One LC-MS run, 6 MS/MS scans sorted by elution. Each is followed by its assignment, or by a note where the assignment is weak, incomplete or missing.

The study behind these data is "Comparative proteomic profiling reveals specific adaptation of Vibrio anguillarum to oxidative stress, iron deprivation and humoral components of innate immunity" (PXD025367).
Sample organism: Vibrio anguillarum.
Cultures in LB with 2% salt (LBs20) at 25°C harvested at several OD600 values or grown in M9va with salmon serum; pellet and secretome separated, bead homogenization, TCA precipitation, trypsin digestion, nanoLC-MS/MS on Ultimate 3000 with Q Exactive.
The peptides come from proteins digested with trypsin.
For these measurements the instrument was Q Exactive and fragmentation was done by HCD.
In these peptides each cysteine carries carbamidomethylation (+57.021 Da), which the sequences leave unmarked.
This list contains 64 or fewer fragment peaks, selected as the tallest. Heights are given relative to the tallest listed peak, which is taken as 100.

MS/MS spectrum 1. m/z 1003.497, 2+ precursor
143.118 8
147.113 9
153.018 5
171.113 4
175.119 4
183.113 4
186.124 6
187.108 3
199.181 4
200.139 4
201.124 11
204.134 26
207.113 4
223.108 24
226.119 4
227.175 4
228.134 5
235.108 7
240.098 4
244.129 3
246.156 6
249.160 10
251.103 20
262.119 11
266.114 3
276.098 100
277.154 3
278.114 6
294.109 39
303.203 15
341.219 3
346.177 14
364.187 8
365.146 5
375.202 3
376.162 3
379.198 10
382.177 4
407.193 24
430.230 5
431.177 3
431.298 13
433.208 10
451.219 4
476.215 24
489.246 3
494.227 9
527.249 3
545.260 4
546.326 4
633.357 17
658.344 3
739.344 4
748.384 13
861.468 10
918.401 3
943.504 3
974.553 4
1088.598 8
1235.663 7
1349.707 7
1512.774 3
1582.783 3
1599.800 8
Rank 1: (carb)-SYISYNFNLLDSDKVGK
Match confidence: 0.90
Mods: carbamylation on the N-terminus
Molecular formula: C90H136N22O30
Precursor neutral mass: 2004.979 Da
Assignments:
147.113: y1
183.113: int. IS-H2O
186.124: y2-H2O
187.108: y2-NH3
199.181: int. LL-CO
200.139: int. NL-CO
201.124: int. IS
204.134: y2
223.108: int. SY-CO
227.175: int. LL
228.134: int. NL
244.129: int. DK
249.160: int. YI-CO
251.103: int. SY
262.119: int. NF
266.114: a2
276.098: b2-H2O
277.154: int. YI
278.114: int. YN
294.109: b2
303.203: y3
341.219: int. NLL
346.177: int. YIS-H2O
364.187: int. YIS
365.146: int. SYN
375.202: int. FNL
376.162: int. NFN
379.198: a3
407.193: b3
430.230: int. SDKV
431.177: int. LDSD
431.298: y4
476.215: b4-H2O
489.246: int. NFNL
494.227: b4
527.249: int. YISY
546.326: y5
633.357: y6
748.384: y7
861.468: y8
918.401: b7
974.553: y9
1088.598: y10
1235.663: y11
1349.707: y12
1512.774: y13
1582.783: y14-NH3
1599.800: y14

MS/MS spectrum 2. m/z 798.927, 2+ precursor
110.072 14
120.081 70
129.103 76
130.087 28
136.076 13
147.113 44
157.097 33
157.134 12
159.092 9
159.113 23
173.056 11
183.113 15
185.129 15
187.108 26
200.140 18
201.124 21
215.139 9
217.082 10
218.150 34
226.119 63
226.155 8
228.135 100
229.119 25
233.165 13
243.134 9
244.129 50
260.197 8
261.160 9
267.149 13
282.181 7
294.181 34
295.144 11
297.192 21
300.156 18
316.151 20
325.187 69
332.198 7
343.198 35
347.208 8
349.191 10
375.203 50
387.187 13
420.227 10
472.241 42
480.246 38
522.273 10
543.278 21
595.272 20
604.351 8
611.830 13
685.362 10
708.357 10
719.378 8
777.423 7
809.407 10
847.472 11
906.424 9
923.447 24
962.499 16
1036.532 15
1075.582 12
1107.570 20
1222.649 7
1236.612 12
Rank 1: (carb)-ALFFIDKDLAAMAK
Match confidence: 0.90
Mods: carbamylation on the N-terminus
Molecular formula: C74H117N17O20S
Protein's organism: Vibrio anguillarum
Precursor neutral mass: 1595.839 Da
Assignments:
120.081: F immonium
129.103: y1-H2O
130.087: y1-NH3
147.113: y1
200.140: a2
201.124: y2-NH3
218.150: y2
228.135: b2
300.156: int. DLA
347.208: a3
349.191: y3
375.203: b3
420.227: y4
472.241: int. IDKD
522.273: b4
604.351: y6
611.830: y11²⁺
685.362: y12²⁺
719.378: y7
847.472: y8
962.499: y9
1075.582: y10
1222.649: y11

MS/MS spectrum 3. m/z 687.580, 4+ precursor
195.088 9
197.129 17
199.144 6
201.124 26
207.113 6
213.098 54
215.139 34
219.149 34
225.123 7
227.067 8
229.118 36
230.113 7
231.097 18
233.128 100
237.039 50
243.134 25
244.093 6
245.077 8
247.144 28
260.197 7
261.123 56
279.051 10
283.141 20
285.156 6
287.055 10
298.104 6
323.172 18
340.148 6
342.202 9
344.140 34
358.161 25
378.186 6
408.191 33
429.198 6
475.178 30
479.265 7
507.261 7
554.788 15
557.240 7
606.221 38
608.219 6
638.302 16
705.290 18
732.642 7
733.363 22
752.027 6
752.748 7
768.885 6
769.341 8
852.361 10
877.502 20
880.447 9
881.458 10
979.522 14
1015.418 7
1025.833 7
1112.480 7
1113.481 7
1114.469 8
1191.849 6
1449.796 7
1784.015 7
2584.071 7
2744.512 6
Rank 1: AKDDHTLVVELEDAVPYFVMMMGH
Match confidence: 0.99
Mods: none
Molecular formula: C122H187N29O37S3
Precursor neutral mass: 2746.291 Da
Assignments:
195.088: y2-H2O
213.098: y2
342.202: int. VEL
344.140: y3
358.161: int. LED
378.186: int. FVM
408.191: int. PYF
429.198: int. LEDA
475.178: y4
507.261: int. VPYF
554.788: b10²⁺
606.221: y5
638.302: int. PYFVM
705.290: y6
733.363: b13²⁺
768.885: b14²⁺
769.341: int. PYFVMM
852.361: y7
880.447: b8
979.522: b9
1015.418: y8
1112.480: y9
1113.481: y9 M+1

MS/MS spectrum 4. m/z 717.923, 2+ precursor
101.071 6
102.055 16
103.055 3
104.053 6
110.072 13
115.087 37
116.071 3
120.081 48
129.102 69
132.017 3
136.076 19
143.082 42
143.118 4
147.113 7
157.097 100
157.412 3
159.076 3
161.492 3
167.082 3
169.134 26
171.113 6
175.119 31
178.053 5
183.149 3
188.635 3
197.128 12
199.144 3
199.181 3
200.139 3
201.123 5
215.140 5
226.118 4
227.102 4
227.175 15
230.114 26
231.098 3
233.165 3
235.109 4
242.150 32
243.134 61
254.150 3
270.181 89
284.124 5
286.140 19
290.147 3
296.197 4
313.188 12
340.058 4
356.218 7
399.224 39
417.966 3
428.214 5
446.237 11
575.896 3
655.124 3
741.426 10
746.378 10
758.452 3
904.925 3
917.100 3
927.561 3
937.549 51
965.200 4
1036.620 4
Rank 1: (carb)-ILEVPVGPELLGR
Match confidence: 0.90
Mods: carbamylation on the N-terminus
Molecular formula: C65H111N17O19
Protein's organism: Vibrio anguillarum
Precursor neutral mass: 1433.831 Da
Assignments:
102.055: E immonium
129.102: a1
143.118: int. LG-CO
157.097: b1
169.134: int. VP-CO
171.113: int. LG
175.119: y1
197.128: int. VP
199.181: int. LL-CO
215.140: int. LE-CO
227.102: int. PE
227.175: int. LL
243.134: int. LE
254.150: int. PVG
270.181: b2
284.124: int. GPE
296.197: int. VPV
356.218: int. ELL
399.224: b3
741.426: y7
937.549: y9
1036.620: y10

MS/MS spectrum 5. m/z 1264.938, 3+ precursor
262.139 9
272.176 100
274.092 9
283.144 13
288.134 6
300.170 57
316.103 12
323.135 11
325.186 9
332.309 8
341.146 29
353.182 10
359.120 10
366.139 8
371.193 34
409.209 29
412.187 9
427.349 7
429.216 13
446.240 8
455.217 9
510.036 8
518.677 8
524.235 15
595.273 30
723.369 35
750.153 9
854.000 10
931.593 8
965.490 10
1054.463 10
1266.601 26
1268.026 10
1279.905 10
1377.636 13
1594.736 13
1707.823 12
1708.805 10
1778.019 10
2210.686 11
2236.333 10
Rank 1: WLEQTLENDELQSQLEQLAEQWDELKADFDK at M+1
Match confidence: 0.55
Next best: WLEQTLEN(deam)DELQSQLEQLAEQWDELKADFDK [0.15]
Precursor neutral mass: 3791.792 Da (M+1 peak)
Assignments (best match):
262.139: y2
272.176: a2
300.170: b2
353.182: y6-H2O²⁺
359.120: int. END
371.193: int. LEQ
409.209: y3
429.216: b3
524.235: y4
595.273: y5
723.369: y6
965.490: y8
1266.601: y10
1377.636: y11-NH3
1594.736: y13
1707.823: y14

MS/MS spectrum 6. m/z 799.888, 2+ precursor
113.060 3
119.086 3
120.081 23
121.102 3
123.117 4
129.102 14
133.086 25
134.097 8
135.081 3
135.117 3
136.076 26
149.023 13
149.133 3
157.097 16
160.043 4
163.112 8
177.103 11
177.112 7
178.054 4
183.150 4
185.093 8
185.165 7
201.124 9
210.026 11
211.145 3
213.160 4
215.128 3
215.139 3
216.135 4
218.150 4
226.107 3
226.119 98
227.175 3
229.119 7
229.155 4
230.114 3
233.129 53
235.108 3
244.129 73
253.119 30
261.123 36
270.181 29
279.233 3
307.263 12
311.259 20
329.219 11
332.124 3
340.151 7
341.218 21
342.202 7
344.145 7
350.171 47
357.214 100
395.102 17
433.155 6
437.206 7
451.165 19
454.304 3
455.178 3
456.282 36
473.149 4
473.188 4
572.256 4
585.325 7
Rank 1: (carb)-SILVELDDFSSPYA
Match confidence: 0.90
Mods: carbamylation on the N-terminus
Molecular formula: C72H107N15O26
Precursor neutral mass: 1597.761 Da
Assignments:
120.081: F immonium
136.076: Y immonium
157.097: int. SP-CO
185.093: int. SP
185.165: int. LV-CO
201.124: int. VE-CO
213.160: int. LV
216.135: a2
226.119: b2-H2O
227.175: int. IL
229.119: int. VE
233.129: int. PY-CO
235.108: y2-H2O
244.129: b2
253.119: y2
261.123: int. PY
329.219: a3
342.202: int. LVE
344.145: int. LDD
350.171: y3
357.214: b3
437.206: y4
456.282: b4
473.188: int. ELDD
585.325: b5